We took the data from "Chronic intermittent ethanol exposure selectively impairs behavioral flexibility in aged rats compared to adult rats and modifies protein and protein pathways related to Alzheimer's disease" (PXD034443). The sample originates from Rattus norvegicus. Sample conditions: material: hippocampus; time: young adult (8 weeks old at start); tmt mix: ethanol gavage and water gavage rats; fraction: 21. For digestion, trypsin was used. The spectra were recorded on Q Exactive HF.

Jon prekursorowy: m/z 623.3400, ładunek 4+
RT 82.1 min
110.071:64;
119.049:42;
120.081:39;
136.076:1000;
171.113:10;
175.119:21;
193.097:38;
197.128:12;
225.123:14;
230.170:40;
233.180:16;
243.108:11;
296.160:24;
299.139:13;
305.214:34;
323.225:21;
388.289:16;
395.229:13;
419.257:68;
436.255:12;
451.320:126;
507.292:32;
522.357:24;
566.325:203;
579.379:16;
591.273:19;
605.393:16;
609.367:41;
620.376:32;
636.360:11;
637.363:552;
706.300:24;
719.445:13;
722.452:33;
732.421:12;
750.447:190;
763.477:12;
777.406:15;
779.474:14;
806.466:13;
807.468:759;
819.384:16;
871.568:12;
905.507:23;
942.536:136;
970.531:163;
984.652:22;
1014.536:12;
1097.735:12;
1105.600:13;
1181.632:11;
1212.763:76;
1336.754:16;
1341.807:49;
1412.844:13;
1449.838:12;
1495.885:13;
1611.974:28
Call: [+304.2071]-RPTVLILDEATSALDAESER
Chance of being right: 90%
Modifications: a TMTpro tag on the N-terminus; Mass error: +0.4 ppm; Explained intensity: 7%; Cleavages seen: 10 of 19; Protein match: Mitochondrial potassium channel ATP-binding subunit (Abcb8, Q5RKI8); Position in protein: 611-630; Protein's organism: Rattus norvegicus; Measured neutral mass: 2489.331 Da; Order not shown by the fragments: R1-L5, T11-A13, A16-E19
Peaks accounted for:
175.119	y1
591.273	y5
706.300	y6
819.384	y7
871.568	b5
984.652	b6
1097.735	b7
1212.763	b8
1341.807	b9
1412.844	b10
1495.885	b11-H2O
305.214	whole tag